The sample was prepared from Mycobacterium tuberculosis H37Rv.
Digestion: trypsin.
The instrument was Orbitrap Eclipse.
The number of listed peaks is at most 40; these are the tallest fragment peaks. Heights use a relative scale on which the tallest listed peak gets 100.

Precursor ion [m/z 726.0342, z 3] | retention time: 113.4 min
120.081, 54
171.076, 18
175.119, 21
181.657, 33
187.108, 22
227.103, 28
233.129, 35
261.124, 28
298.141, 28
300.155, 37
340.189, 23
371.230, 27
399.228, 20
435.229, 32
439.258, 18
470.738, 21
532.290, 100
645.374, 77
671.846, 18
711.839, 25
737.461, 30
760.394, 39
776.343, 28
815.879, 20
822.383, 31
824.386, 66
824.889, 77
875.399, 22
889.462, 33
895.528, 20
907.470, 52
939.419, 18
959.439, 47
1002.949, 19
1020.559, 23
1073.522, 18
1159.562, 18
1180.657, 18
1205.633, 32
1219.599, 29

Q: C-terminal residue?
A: R (arginine).

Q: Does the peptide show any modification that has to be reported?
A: No, nothing to report.

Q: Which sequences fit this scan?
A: ESPYFPLHNALFDLPPYR
Chance of being right: 99%
Alternative assignments: none found

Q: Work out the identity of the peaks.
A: 532.290 y(4) | 645.374 y(5) | 120.081 F immonium | 907.470 y(7) | 760.394 y(6) | 889.462 y(7)-H2O | 435.229 y(3) | 1205.633 y(10) | 1020.559 y(8) | 175.119 y(1) | 671.846 y(11) 2+
Another precursor seems to contribute: LADVVSAIGKPELVIIGANDPEAMFLHTEEC(cam)RK, charge 5, m/z 725.38; its peaks: 300.155 b(3) | 822.383 y(6) | 959.439 y(7) | 1180.657 b(12)